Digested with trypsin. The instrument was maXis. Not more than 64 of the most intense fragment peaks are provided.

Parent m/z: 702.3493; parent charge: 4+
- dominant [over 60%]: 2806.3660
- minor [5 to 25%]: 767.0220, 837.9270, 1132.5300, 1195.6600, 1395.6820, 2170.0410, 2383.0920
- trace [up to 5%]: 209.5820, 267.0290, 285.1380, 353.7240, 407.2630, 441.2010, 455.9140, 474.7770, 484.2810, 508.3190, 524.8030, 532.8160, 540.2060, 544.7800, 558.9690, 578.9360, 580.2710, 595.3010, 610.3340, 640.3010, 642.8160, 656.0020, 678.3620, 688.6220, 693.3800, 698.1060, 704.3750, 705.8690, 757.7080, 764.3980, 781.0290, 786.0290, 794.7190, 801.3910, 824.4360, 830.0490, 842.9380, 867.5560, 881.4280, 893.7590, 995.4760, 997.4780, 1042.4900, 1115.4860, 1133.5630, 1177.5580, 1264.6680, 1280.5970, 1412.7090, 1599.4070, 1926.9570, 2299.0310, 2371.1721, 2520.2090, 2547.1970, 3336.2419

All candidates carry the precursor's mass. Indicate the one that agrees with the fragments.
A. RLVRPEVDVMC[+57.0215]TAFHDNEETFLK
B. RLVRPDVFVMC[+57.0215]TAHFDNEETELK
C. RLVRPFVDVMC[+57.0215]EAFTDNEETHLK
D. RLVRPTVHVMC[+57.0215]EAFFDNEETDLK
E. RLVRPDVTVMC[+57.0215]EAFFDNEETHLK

Candidate A, RLVRPEVDVMC[+57.0215]TAFHDNEETFLK. How many b and y ions match? 15 for A, 1 for B, 1 for C, 1 for D and 5 for E.

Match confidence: 99%
Matched peaks:
m/z 407.2630: y3
m/z 508.3190: y4
m/z 995.4760: y8
m/z 1132.5300: y9
m/z 640.3010: y10++
m/z 532.8160: b9++
m/z 1195.6600: b10
m/z 678.3620: b11++
m/z 764.3980: b13++
m/z 837.9270: b14++
m/z 1926.9570: b16
m/z 2170.0410: b18
m/z 2299.0310: b19
m/z 767.0220: b19+++
m/z 2547.1970: b21
m/z 1115.4860: y9-NH3
m/z 2383.0920: b20-NH3
m/z 2806.3660: precursor
m/z 441.2010: internal PEVD